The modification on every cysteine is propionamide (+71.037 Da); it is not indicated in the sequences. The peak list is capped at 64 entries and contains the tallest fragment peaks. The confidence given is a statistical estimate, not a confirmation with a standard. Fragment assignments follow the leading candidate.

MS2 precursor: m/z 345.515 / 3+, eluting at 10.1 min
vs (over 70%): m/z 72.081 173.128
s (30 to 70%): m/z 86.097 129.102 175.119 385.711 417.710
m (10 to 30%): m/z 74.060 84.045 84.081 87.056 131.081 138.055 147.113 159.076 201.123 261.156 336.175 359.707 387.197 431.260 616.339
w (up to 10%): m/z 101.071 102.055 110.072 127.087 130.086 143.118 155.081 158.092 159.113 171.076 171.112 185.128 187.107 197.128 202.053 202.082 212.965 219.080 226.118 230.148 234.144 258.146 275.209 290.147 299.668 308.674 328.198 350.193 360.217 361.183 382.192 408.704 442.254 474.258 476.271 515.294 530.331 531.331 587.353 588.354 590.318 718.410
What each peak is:
mz,ion
175.119,y1 +R
290.147,y2 +D
387.197,y3 +P
515.294,y4 +K
258.146,y4 2+
616.339,y5 +T
308.674,y5 2+
382.192,y6 2+ +M[Oxidation]
417.710,y7 2+ +A
474.258,y8 2+ +L
201.123,b2 +SL
158.092,y1-NH3
299.668,y5-H2O 2+
350.193,y6-CH4SO 2+
385.711,y7-CH4SO 2+
408.704,y7-H2O 2+
442.254,y8-CH4SO 2+
173.128,a2
185.128,internal-LA
219.080,internal-AM[Oxidation]
230.148,internal-TK
74.060,immonium T
84.081,immonium K-NH3
86.097,immonium L/I
Ranked matches:
1. SLAM[Oxidation]TKPDR - 99%
Modified residues: oxidation on M4
Chemical formula: C42H75N13O15S
Matched intensity: 53%
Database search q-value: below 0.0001
From protein: Cytoplasmic dynein 1 heavy chain 1 (DYNC1H1, E1BDX8)
Residues: 2063-2071
Measured neutral mass: 1033.523 Da
Order not shown by the fragments: none

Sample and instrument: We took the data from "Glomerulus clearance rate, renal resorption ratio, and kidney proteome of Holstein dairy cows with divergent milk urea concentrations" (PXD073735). Taxon: Bos taurus. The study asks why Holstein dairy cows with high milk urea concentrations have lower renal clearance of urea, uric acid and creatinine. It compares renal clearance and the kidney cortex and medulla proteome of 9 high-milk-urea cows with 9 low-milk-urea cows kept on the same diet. The sample: strain: German Holstein; material: kidney cortex and medulla; medium: total mixed ration, 15% crude protein. Protein cleavage by trypsin. Which instrument? Q Exactive HF.